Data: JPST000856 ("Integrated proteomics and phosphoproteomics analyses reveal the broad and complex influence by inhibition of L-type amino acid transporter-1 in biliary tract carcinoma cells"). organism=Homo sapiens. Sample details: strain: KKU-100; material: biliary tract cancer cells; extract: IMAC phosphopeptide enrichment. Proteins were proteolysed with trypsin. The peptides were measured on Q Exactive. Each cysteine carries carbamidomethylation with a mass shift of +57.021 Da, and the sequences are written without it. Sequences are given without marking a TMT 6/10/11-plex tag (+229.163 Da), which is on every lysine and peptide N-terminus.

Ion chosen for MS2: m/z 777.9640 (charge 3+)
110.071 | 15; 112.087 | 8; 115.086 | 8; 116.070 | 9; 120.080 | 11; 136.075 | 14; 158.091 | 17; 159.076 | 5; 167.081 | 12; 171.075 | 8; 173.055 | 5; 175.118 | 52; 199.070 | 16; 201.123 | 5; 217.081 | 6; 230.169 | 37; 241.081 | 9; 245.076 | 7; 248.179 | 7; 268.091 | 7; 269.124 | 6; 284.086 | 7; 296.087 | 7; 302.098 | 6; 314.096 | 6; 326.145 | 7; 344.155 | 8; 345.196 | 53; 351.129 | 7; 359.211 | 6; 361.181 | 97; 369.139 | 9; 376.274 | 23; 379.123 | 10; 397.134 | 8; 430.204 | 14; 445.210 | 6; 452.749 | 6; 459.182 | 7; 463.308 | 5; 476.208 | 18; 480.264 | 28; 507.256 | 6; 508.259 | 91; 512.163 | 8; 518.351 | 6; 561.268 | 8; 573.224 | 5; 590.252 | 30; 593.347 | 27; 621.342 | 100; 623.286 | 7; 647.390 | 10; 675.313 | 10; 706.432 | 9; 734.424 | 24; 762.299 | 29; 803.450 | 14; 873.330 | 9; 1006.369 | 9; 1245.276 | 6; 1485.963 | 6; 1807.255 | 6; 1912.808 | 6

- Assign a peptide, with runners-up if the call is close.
  DYLLS(ph)ES(ph)EDEGDNDGER (almost certain)

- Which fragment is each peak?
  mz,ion
175.118,y1
361.181,y3
476.208,y4
590.252,y5
762.299,y7
1006.369,y9
345.196,b1
508.259,b2
621.342,b3
734.424,b4
158.091,y1-NH3
344.155,y3-NH3
459.182,y4-NH3
573.224,y5-NH3
873.330,y8-H2O
803.450,b5-H3PO4
480.264,a2
593.347,a3
706.432,a4
173.055,internal GD
217.081,internal ED-CO
245.076,internal ED
284.086,internal DEG-H2O
302.098,internal DEG
112.087,imm R-NH3
136.075,imm Y
230.169,cleaved tag

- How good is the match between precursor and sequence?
  Theoretical m/z = 777.9629, thus error = +1.5 ppm.

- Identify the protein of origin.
  U3 small nucleolar RNA-associated protein 14 homolog A (UTP14A, Q9BVJ6), residues 25 to 41.